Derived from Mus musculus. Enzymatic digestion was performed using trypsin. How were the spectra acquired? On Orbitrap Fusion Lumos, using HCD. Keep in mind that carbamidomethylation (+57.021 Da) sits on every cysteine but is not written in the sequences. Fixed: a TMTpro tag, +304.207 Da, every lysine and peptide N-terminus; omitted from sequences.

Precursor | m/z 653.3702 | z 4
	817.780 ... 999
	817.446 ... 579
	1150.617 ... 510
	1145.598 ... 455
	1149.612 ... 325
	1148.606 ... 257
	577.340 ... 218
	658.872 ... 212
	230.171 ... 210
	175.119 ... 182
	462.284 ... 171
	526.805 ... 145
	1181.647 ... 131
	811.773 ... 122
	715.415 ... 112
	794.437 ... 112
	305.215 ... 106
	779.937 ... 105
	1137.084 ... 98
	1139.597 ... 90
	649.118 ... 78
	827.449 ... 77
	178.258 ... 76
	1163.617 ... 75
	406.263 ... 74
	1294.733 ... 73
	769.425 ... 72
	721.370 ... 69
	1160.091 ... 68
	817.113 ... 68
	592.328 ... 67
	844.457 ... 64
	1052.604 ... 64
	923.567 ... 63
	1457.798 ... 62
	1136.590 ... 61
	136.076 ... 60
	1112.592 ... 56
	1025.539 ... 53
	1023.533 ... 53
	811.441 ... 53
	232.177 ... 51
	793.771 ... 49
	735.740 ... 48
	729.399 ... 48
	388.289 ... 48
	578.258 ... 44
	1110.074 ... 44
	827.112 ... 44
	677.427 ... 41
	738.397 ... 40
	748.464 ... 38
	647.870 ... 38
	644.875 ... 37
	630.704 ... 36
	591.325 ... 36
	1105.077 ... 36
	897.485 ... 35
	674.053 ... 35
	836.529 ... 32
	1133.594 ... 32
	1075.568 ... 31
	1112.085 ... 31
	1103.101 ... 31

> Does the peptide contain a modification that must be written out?
No, none to report.

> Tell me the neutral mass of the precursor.
It comes to 2609.452 Da, via (m/z − 1.00728) × 4.

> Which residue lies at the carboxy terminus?
R, arginine.

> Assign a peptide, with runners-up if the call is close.
  TGEEKYIEESAASKR (confidence 99%)

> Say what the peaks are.
136.08 [Imm-Y], 175.12 [y1], 305.22 [whole tag], 406.26 [b1], 462.28 [y6++], 526.81 [y7++], 577.34 [b5++], 591.33 [y8++], 592.33 [b3], 630.70 [y11+++], 647.87 [y9++], 649.12 [parent-NH3++++], 658.87 [b6++], 677.43 [y3-NH3], 715.42 [b7++], 721.37 [b4], 729.40 [y10++], 735.74 [y14+++], 748.46 [y4-NH3], 779.94 [b8++], 836.53 [y5], 844.46 [b9++], 923.57 [y6], 1052.60 [y7], 1103.10 [y14++], 1181.65 [y8], 1294.73 [y9], 1457.80 [y10]